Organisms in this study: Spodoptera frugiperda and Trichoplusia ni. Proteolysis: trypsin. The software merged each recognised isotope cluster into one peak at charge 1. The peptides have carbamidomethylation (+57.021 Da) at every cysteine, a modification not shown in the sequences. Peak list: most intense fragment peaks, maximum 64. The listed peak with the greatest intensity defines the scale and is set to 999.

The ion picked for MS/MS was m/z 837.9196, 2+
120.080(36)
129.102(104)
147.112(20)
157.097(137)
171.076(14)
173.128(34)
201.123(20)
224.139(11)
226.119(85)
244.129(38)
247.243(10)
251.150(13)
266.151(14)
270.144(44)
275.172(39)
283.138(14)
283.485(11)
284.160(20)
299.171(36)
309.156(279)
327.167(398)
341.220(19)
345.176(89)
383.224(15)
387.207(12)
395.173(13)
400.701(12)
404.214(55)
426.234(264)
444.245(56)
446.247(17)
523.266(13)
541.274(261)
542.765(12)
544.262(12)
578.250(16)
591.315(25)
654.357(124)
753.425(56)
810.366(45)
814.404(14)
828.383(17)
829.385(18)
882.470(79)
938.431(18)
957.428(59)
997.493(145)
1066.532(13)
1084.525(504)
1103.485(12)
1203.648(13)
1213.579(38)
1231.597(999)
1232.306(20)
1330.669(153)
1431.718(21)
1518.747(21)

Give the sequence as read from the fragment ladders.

The precursor sits at m/z 837.9196 with charge 2+, so the neutral mass is 1673.825 Da.

Stepping through the y ions from the C-terminus, beginning from water plus a proton (19.018):
y1 147.112: +128.094 = K
y? 275.172: +128.060 = a gap that fits Q, or A + G (order open)
y? 404.214: +129.042 = E
y? 541.274: +137.060 = H
y? 654.357: +113.083 = L/I
y? 753.425: +99.068 = V
y? 882.470: +129.045 = E
y? 997.493: +115.023 = D
y? 1084.525: +87.032 = S
y? 1231.597: +147.072 = F
y? 1330.669: +99.072 = V
y? 1431.718: +101.049 = T
y? 1518.747: +87.029 = S
What is left from the last y ion to MH+: 156.08 = a gap that fits R, or G + V (order open)

b ions in order from the N-terminus, measured from a proton (1.007):
b? 157.097: +156.090 = a gap that fits R, or G + V (order open)
b? 244.129: +87.032 = S
b? 345.176: +101.047 = T
b? 444.245: +99.069 = V
b? 591.315: +147.070 = F

The steps fix [156.090 Da]STVFSDEVLHE[128.060 Da]K, where a mass stands for residues that they leave open. Any L could be I.

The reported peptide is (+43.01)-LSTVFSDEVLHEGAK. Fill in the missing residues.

The gap of 156.090 is (+43.01)-L, calculated 156.090.
The gap of 128.060 is GA, calculated 128.059.
Its calculated mass is 1673.826 Da, and the precursor gives 1673.825.

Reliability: 90%
Explained peaks: 147.112 y1, 275.172 y3, 404.214 y4, 541.274 y5, 654.357 y6, 753.425 y7, 882.470 y8, 997.493 y9, 1084.525 y10, 542.765 y10^2, 1231.597 y11, 1330.669 y12, 1431.718 y13, 1518.747 y14, 157.097 b1, 244.129 b2, 345.176 b3, 444.245 b4, 591.315 b5, 201.123 y2-NH3, 523.266 y5-H2O, 1213.579 y11-H2O, 226.119 b2-H2O, 327.167 b3-H2O, 426.234 b4-H2O, 129.102 a1, 251.150 int LH, 120.080 F immonium